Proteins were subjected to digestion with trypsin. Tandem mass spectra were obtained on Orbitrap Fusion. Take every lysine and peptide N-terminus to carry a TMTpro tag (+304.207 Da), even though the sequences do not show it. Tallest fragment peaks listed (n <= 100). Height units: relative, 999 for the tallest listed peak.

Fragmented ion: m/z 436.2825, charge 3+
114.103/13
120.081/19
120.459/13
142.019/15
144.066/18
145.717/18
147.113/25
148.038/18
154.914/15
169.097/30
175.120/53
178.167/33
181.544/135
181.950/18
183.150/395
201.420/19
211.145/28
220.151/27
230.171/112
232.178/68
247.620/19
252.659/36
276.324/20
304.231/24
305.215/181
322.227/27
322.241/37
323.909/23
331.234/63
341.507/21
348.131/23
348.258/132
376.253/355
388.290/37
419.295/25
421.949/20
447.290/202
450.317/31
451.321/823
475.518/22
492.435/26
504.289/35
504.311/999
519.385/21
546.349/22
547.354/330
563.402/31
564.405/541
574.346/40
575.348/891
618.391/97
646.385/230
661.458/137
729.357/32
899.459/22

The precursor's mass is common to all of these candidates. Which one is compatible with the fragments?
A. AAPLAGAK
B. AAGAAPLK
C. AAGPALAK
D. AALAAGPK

Result: B, AAGAAPLK.

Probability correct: 99%
Peak identities:
  169.097 internal AP
  183.150 internal PL-CO
  211.145 internal PL
  305.215 intact tag
  331.234 y3^2+
  348.258 a1
  376.253 b1
  419.295 a2
  447.290 b2
  451.321 y1
  504.311 b3
  547.354 a4
  564.405 y2
  575.348 b4
  618.391 a5
  646.385 b5
  661.458 y3